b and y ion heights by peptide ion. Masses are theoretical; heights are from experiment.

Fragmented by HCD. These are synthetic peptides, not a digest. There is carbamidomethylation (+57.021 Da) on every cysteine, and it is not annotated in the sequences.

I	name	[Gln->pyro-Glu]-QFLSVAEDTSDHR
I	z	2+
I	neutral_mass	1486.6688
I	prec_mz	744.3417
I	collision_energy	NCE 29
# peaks
moz: 175.119; RelativeIntensity: 11; assignment: y(1)
moz: 259.108; RelativeIntensity: 1; assignment: b(2)
moz: 312.178; RelativeIntensity: 78; assignment: y(2)
moz: 365.659; RelativeIntensity: 1; assignment: y(6)++
moz: 372.192; RelativeIntensity: 34; assignment: b(3)
moz: 427.205; RelativeIntensity: 8; assignment: y(3)
moz: 430.181; RelativeIntensity: 2; assignment: y(7)++
moz: 459.224; RelativeIntensity: 31; assignment: b(4)
moz: 465.699; RelativeIntensity: 9; assignment: y(8)++
moz: 514.237; RelativeIntensity: 8; assignment: y(4)
moz: 515.233; RelativeIntensity: 12; assignment: y(9)++
moz: 558.292; RelativeIntensity: 9; assignment: b(5)
moz: 558.749; RelativeIntensity: 14; assignment: y(10)++
moz: 615.284; RelativeIntensity: 26; assignment: y(5)
moz: 629.329; RelativeIntensity: 8; assignment: b(6)
moz: 730.311; RelativeIntensity: 29; assignment: y(6)
moz: 859.354; RelativeIntensity: 39; assignment: y(7)
moz: 930.391; RelativeIntensity: 100; assignment: y(8)
moz: 1029.460; RelativeIntensity: 19; assignment: y(9)
moz: 1116.492; RelativeIntensity: 14; assignment: y(10)
END

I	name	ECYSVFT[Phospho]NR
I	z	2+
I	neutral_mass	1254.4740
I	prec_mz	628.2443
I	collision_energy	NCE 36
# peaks
moz: 175.119; RelativeIntensity: 82; assignment: y(1)
moz: 289.162; RelativeIntensity: 74; assignment: y(2)
moz: 290.081; RelativeIntensity: 100; assignment: b(2)
moz: 716.313; RelativeIntensity: 15; assignment: y(5)
moz: 803.345; RelativeIntensity: 32; assignment: y(6)
END

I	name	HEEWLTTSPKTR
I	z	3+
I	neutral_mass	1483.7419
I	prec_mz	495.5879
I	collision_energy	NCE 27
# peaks
moz: 175.119; RelativeIntensity: 4; assignment: y(1)
moz: 251.161; RelativeIntensity: 36; assignment: y(4)++
moz: 267.109; RelativeIntensity: 28; assignment: b(2)
moz: 276.167; RelativeIntensity: 4; assignment: y(2)
moz: 291.619; RelativeIntensity: 4; assignment: b(4)++
moz: 294.677; RelativeIntensity: 21; assignment: y(5)++
moz: 345.201; RelativeIntensity: 17; assignment: y(6)++
moz: 348.161; RelativeIntensity: 6; assignment: b(5)++
moz: 395.725; RelativeIntensity: 23; assignment: y(7)++
moz: 396.151; RelativeIntensity: 9; assignment: b(3)
moz: 398.685; RelativeIntensity: 15; assignment: b(6)++
moz: 404.262; RelativeIntensity: 9; assignment: y(3)
moz: 452.267; RelativeIntensity: 6; assignment: y(8)++
moz: 501.314; RelativeIntensity: 100; assignment: y(4)
moz: 545.306; RelativeIntensity: 11; assignment: y(9)++
moz: 582.231; RelativeIntensity: 47; assignment: b(4)
moz: 588.346; RelativeIntensity: 51; assignment: y(5)
moz: 609.828; RelativeIntensity: 28; assignment: y(10)++
moz: 674.349; RelativeIntensity: 40; assignment: y(11)++
moz: 689.394; RelativeIntensity: 60; assignment: y(6)
moz: 695.315; RelativeIntensity: 47; assignment: b(5)
moz: 790.442; RelativeIntensity: 49; assignment: y(7)
moz: 796.362; RelativeIntensity: 11; assignment: b(6)
moz: 897.410; RelativeIntensity: 4; assignment: b(7)
moz: 903.526; RelativeIntensity: 9; assignment: y(8)
moz: 984.442; RelativeIntensity: 2; assignment: b(8)
END

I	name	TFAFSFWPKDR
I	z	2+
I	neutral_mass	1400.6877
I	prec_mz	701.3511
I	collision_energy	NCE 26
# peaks
moz: 175.119; RelativeIntensity: 25; assignment: y(1)
moz: 249.123; RelativeIntensity: 62; assignment: b(2)
moz: 320.160; RelativeIntensity: 75; assignment: b(3)
moz: 515.294; RelativeIntensity: 100; assignment: y(4)
moz: 541.775; RelativeIntensity: 50; assignment: y(8)++
moz: 577.293; RelativeIntensity: 100; assignment: y(9)++
moz: 650.827; RelativeIntensity: 25; assignment: y(10)++
moz: 848.441; RelativeIntensity: 50; assignment: y(6)
moz: 935.473; RelativeIntensity: 88; assignment: y(7)
moz: 1082.542; RelativeIntensity: 50; assignment: y(8)
moz: 1153.579; RelativeIntensity: 62; assignment: y(9)
END

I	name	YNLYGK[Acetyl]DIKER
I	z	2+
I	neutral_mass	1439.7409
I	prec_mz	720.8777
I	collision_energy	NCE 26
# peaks
moz: 175.119; RelativeIntensity: 11; assignment: y(1)
moz: 278.114; RelativeIntensity: 94; assignment: b(2)
moz: 304.162; RelativeIntensity: 11; assignment: y(2)
moz: 391.198; RelativeIntensity: 47; assignment: b(3)
moz: 432.257; RelativeIntensity: 11; assignment: y(3)
moz: 444.251; RelativeIntensity: 6; assignment: y(7)++
moz: 525.783; RelativeIntensity: 29; assignment: y(8)++
moz: 545.341; RelativeIntensity: 17; assignment: y(4)
moz: 554.261; RelativeIntensity: 5; assignment: b(4)
moz: 582.325; RelativeIntensity: 68; assignment: y(9)++
moz: 611.282; RelativeIntensity: 2; assignment: b(5)
moz: 639.346; RelativeIntensity: 37; assignment: y(10)++
moz: 660.367; RelativeIntensity: 21; assignment: y(5)
moz: 781.388; RelativeIntensity: 3; assignment: b(6)
moz: 830.473; RelativeIntensity: 11; assignment: y(6)
moz: 887.495; RelativeIntensity: 100; assignment: y(7)
moz: 896.415; RelativeIntensity: 6; assignment: b(7)
moz: 1009.499; RelativeIntensity: 2; assignment: b(8)
moz: 1050.558; RelativeIntensity: 88; assignment: y(8)
moz: 1163.642; RelativeIntensity: 33; assignment: y(9)
moz: 1266.636; RelativeIntensity: 6; assignment: b(10)
moz: 1277.685; RelativeIntensity: 4; assignment: y(10)
END